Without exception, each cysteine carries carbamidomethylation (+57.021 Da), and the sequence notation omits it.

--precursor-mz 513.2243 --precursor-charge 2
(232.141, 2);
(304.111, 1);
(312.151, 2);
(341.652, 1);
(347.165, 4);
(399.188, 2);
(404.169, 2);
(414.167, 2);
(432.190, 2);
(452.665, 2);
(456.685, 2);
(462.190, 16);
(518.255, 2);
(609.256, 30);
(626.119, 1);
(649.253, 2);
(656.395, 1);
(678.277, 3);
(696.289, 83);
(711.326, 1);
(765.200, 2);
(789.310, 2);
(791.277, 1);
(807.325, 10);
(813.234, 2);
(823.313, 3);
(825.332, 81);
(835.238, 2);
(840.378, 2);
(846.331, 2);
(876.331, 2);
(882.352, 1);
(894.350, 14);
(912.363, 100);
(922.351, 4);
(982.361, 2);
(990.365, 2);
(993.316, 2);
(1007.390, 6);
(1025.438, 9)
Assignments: {"y2": 232.14, "y3": 347.17, "y4": 462.19, "y5": 609.26, "y6": 696.29, "y7": 825.33, "y8": 912.36, "y8^2+": 456.69, "y6-H2O": 678.28, "y7-H2O": 807.33, "y8-H2O": 894.35, "b3-H2O": 312.15, "b4-H2O": 399.19, "internal-SES": 304.11}
Plausible peptides: {"LSESFDN(+0.98)GR": 0.98}
PTMs: deamidation on N7
Formula: C42H64N12O18
Theoretical neutral mass: 1024.4462 Da
Precursor error: -11.8 ppm
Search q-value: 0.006
From protein: Translation initiation factor 5A-like N-terminal domain-containing protein (PDIGIT_LOCUS13997, A0A9W4UTE0)
Position in protein: 484-492
Organism: Periconia digitata
Precursor neutral mass: 1024.434 Da

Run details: The sample originates from Periconia digitata. Sample details: strain: Y3 (CNCM I-4278); material: mycelium. The peptides result from digestion with trypsin. MS used: timsTOF Pro.